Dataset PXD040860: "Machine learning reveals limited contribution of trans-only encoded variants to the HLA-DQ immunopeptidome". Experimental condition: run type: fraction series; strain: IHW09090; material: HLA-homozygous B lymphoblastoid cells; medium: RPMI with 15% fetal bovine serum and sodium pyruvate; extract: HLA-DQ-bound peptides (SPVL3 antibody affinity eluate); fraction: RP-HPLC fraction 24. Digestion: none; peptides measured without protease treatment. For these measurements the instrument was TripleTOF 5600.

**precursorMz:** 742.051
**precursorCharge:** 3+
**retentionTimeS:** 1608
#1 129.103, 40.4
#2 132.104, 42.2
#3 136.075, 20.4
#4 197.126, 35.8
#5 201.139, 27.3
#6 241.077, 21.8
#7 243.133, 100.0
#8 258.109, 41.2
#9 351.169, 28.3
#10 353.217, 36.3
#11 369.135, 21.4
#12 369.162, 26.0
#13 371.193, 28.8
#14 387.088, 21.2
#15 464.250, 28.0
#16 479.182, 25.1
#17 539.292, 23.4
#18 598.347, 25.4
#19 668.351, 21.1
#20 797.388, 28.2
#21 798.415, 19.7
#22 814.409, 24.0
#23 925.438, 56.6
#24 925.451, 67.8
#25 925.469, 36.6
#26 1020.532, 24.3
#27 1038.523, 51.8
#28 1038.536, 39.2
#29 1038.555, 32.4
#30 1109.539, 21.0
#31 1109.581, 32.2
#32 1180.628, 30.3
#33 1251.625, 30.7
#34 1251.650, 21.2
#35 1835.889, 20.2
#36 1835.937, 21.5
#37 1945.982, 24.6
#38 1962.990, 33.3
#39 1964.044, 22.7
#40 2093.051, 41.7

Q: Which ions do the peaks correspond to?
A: y1 at 132.10; b3 at 353.22; b4 at 539.29; b5 at 668.35; b6 at 797.39; b7 at 925.44; b8 at 1038.52; b9 at 1109.58; b11 at 1251.63; b16 at 1835.94; b18 at 2093.05; y2-H2O at 243.13; y3-H2O at 371.19; b8-H2O at 1020.53; b17-H2O at 1945.98; int(EQ) at 258.11

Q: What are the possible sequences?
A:
* [-17.0265]-QKLWEEQLAAAKAQQEQEL (confidence 99%)

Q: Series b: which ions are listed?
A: b3, b4, b5, b6, b7, b8, b9, b11, b16 and b18.